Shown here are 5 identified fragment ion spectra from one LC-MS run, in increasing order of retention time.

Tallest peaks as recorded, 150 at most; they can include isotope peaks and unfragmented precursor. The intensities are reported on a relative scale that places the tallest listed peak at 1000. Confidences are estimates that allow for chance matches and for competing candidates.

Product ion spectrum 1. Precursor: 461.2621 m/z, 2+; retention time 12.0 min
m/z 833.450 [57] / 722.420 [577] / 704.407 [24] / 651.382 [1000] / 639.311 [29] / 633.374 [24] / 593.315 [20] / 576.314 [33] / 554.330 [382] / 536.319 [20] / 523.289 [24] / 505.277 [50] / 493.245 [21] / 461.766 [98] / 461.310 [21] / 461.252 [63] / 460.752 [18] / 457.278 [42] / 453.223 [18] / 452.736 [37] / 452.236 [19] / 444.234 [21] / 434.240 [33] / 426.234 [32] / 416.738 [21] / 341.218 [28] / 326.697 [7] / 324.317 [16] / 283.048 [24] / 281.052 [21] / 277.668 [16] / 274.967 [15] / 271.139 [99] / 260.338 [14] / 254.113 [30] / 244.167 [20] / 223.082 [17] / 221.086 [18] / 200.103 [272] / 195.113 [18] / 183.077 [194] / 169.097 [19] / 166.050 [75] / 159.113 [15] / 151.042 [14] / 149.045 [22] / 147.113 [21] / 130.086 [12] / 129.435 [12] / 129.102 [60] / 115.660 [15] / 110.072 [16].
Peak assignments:
129.102 → y1-H2O
130.086 → y1-NH3
147.113 → y1
169.097 → int. AP
183.077 → b2-NH3
195.113 → int. PP
200.103 → b2
254.113 → b3-NH3
271.139 → b3
277.668 → y6(2+)
434.240 → int. PPPAA
457.278 → y5
505.277 → int. PPPAAA
554.330 → y6
651.382 → y7
722.420 → y8
833.450 → y9-NH3
Call: AQAPPPAAAK (near certain)
Mods: none; Share of listed intensity explained: 76%; Backbone bonds with an ion: 5 of 9; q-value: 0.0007; Stretches of unproven order: A1-Q2, P6-A9

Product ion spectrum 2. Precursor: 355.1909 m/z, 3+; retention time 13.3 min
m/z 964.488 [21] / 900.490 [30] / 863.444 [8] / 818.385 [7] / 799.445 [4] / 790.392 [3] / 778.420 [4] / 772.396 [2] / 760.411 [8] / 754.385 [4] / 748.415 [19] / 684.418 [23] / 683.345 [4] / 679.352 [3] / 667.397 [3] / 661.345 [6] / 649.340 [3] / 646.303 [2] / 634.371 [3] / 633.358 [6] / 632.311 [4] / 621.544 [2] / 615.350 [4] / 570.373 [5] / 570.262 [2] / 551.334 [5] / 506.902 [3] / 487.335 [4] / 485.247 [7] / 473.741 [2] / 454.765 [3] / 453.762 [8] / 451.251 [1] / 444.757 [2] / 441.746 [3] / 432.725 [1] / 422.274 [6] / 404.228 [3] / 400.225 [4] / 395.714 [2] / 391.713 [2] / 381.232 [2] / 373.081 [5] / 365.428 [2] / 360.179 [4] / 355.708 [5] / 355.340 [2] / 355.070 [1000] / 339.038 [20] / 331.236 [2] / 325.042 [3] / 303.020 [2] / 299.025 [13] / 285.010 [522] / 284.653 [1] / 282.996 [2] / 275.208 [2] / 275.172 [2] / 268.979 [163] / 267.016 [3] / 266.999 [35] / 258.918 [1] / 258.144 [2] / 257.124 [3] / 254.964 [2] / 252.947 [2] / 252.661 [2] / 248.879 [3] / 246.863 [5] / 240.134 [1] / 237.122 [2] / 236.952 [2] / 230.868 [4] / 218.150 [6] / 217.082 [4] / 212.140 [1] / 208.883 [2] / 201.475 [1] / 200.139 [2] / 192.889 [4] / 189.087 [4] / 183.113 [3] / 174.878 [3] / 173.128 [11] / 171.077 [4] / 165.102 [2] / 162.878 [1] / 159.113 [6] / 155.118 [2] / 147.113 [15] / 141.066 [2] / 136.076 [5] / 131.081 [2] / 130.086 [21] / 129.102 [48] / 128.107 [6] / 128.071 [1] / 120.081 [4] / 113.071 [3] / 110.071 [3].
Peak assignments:
129.102 → y1-H2O
130.086 → y1-NH3
147.113 → y1
173.128 → a2
183.113 → b2-H2O
200.139 → y2-H2O
218.150 → y2
331.236 → y3
473.741 → y8-H2O(2+)
487.335 → y4
570.373 → y5-CH4SO
634.371 → y5
684.418 → y6-CH4SO
748.415 → y6
799.445 → y7-CH4SO
863.444 → y7
900.490 → y8-CH4SO
964.488 → y8
Call: VTDNM(ox)RIAK (very likely)
Mods: oxidation on M5; Share of listed intensity explained: 10%; Backbone bonds with an ion: 8 of 8; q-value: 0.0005; Stretches of unproven order: none

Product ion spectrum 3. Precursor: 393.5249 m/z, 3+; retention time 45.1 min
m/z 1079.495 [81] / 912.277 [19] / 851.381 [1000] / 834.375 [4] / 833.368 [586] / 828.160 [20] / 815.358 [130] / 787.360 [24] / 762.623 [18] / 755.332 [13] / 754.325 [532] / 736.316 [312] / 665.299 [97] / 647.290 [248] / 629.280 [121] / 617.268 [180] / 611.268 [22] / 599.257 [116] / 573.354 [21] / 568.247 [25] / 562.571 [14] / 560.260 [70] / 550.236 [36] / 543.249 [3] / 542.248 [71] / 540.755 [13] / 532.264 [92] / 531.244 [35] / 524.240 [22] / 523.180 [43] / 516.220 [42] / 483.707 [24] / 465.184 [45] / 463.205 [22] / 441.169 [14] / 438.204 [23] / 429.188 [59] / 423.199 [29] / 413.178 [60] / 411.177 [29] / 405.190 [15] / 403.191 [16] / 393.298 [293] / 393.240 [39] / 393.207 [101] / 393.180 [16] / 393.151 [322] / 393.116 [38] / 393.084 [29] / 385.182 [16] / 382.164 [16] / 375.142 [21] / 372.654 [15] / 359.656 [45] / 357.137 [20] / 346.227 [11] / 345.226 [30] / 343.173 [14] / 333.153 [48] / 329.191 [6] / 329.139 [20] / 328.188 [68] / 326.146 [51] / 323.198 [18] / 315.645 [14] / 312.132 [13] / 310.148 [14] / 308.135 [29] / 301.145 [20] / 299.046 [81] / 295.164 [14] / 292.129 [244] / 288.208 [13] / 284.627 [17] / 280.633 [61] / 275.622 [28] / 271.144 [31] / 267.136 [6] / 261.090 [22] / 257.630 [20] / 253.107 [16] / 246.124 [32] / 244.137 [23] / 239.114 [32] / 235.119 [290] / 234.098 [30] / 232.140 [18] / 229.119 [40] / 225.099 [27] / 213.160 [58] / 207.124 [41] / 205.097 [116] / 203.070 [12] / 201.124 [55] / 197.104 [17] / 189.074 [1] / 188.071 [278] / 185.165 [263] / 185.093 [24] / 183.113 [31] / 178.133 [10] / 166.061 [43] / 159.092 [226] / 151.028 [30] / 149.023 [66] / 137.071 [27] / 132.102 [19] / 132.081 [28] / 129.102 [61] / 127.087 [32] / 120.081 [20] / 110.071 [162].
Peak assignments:
110.071 → imm H
159.092 → imm W
185.165 → a2
197.104 → int. SH-CO
201.124 → int. LD-CO
205.097 → y1
207.124 → int. PH-CO
213.160 → b2
225.099 → int. SH
229.119 → int. LD
235.119 → int. PH
239.114 → int. HT
292.129 → y2
308.135 → int. HTS-H2O
312.132 → int. SHS
326.146 → int. HTS
328.188 → b3
329.191 → b3 iso1
411.177 → y3-H2O
413.178 → int. TSHS
423.199 → int. PHTS
429.188 → y3
463.205 → int. HTSH
483.707 → y8(2+)
516.220 → y4
531.244 → y9-H2O(2+)
560.260 → int. PHTSH
599.257 → y5-H2O
617.268 → y5
647.290 → int. PHTSHS
736.316 → y6-H2O
754.325 → y6
755.332 → y6 iso1
833.368 → y7-H2O
834.375 → y7-H2O iso1
851.381 → y7
1079.495 → y9
Call: VLDPHTSHSW (near certain)
Mods: none; Share of listed intensity explained: 62%; Backbone bonds with an ion: 9 of 9; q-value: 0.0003; Stretches of unproven order: none

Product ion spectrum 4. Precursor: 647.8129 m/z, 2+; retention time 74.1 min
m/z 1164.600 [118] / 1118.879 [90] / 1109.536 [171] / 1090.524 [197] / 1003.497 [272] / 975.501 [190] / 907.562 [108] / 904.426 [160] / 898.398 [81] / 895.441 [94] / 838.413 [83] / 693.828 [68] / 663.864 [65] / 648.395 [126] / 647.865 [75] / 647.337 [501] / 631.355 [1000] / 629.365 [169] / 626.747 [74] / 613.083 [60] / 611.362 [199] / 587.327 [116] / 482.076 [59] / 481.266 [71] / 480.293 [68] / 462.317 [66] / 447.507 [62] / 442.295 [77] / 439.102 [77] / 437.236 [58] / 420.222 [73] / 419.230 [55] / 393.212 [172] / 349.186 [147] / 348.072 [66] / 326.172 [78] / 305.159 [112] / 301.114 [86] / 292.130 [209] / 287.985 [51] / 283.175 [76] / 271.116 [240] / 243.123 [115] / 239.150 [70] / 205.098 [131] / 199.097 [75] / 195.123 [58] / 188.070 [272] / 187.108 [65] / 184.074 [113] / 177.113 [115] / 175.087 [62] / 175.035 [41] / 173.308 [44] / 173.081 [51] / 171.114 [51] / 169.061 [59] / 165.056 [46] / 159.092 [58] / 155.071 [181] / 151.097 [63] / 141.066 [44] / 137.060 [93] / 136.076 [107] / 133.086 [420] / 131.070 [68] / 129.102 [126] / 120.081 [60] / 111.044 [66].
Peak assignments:
136.076 → imm Y
159.092 → imm W
169.061 → b2-NH3
205.098 → y1
292.130 → y2
301.114 → b3
838.413 → y6
895.441 → y7
904.426 → b8
975.501 → a9
1003.497 → b9
1090.524 → b10
1109.536 → y9
Call: GQDVGRYQVSW (near certain)
Mods: none; Share of listed intensity explained: 21%; Backbone bonds with an ion: 7 of 10; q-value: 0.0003; Stretches of unproven order: G1-Q2, R6-Q8

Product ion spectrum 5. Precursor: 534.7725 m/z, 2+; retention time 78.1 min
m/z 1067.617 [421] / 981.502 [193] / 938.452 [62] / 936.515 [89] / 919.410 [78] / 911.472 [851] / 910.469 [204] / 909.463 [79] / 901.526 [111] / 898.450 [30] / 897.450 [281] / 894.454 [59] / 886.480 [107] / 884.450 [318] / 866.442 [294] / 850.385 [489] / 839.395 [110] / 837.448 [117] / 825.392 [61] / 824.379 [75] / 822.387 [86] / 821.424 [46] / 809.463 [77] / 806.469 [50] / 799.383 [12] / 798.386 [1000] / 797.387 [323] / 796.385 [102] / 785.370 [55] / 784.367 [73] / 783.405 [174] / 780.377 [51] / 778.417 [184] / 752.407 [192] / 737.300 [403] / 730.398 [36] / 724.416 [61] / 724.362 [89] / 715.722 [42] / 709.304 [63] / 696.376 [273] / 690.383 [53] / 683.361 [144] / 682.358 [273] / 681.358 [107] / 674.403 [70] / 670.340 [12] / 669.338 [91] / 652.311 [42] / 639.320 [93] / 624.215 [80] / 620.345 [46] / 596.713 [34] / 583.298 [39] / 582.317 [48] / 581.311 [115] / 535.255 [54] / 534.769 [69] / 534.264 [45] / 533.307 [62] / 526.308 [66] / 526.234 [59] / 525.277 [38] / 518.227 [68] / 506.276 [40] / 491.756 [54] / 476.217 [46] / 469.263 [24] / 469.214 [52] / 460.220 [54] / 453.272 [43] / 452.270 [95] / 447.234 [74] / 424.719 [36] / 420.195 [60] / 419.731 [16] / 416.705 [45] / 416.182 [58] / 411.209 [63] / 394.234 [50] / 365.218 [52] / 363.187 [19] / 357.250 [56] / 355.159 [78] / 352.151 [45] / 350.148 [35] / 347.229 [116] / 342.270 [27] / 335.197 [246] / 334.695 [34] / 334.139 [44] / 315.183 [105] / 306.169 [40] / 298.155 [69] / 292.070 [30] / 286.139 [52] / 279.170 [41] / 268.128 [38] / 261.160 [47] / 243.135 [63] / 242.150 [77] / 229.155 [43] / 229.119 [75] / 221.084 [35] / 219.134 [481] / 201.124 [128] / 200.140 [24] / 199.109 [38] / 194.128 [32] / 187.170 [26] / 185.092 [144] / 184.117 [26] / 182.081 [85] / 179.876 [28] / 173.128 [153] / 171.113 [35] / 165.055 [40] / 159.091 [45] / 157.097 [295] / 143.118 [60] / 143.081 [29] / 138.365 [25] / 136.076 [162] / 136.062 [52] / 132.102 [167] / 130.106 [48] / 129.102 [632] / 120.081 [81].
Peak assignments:
132.102 → y1
136.076 → imm Y
157.097 → a2
159.091 → imm W
185.092 → b2
201.124 → y2-H2O
219.134 → y2
268.128 → b3-H2O
286.139 → b3
334.139 → int. TSY-H2O
347.229 → y3
352.151 → int. TSY
355.159 → b4-H2O
416.705 → b7-H2O(2+)
460.220 → b8-H2O(2+)
518.227 → b5-H2O
534.769 → parent(2+)
696.376 → y5
783.405 → y6
866.442 → y7-H2O
884.450 → y7
981.502 → y8
Call: SPTSYWKSL (near certain)
Mods: none; Share of listed intensity explained: 23%; Backbone bonds with an ion: 7 of 8; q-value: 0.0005; Stretches of unproven order: Y5-W6

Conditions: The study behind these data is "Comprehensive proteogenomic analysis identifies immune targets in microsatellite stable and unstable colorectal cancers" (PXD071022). The origin of the sample is Homo sapiens. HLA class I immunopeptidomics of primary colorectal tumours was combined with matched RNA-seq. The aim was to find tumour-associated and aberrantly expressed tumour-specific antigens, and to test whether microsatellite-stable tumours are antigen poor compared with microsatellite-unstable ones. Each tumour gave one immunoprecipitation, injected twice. Conditions of this sample: material: primary tumor tissue (colon); clinical group: gastrointestinal stromal tumor; extract: HLA class I peptides (W6/32 immunoprecipitation). Protease digestion: not performed. Instrument: Orbitrap Ascend.